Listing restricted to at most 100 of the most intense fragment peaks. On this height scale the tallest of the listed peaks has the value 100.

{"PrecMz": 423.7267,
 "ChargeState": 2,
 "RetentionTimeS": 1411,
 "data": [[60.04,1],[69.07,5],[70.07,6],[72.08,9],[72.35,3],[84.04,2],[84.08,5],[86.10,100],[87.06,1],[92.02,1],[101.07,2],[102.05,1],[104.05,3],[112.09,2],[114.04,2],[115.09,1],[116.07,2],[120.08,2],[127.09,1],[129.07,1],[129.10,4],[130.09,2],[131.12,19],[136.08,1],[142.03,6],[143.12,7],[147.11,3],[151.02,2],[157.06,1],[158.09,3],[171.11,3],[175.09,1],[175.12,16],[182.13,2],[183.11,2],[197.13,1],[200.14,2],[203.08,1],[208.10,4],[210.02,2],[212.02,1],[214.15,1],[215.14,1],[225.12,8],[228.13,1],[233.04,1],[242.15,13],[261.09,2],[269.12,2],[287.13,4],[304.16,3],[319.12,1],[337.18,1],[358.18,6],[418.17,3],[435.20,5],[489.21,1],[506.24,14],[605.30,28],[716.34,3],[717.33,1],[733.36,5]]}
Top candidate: IQVAMER - confident, 99%
Molecular formula: C35H63N11O11S | Theoretical neutral mass: 845.4429 Da | Precursor error: -4.8 ppm | Matched intensity: 73% | Cleavages seen: 6 of 6 | From protein: Ferredoxin--NAD(+) reductase (NITMOv2_1384, A0A0K2GA10) | Position in protein: 500-506 | Organism: Nitrospira moscoviensis | Order taken from the database: none
Annotated peaks: 175.12 y1, 304.16 y2, 435.20 y3, 506.24 y4, 605.30 y5, 733.36 y6, 242.15 b2, 158.09 y1-NH3, 287.13 y2-NH3, 418.17 y3-NH3, 489.21 y4-NH3, 716.34 y6-NH3, 358.18 y6-H2O²⁺, 225.12 b2-NH3, 214.15 a2, 143.12 int(VA-CO), 171.11 int(VA), 175.09 int(AM-CO), 200.14 int(QV-CO), 203.08 int(AM), 228.13 int(QV), 261.09 int(ME), 72.08 imm. V, 84.04 imm. E-H2O, 86.10 imm. L/I, 101.07 imm. Q, 102.05 imm. E, 104.05 imm. M, 112.09 imm. R-NH3

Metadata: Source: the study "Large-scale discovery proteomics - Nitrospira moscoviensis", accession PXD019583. The biological material was derived from Nitrospira moscoviensis. Experimental condition: run type: fraction series; strain: M-1; genome: NZ_CP011801.1; material: cells; medium: NOB mineral salts medium with nitrite; setting: membrane bioreactor, steady state; extract: soluble protein fraction, high pH reversed-phase fractionated; fraction: high pH fraction 2. Proteins were proteolysed with trypsin. MS/MS acquired on Q Exactive.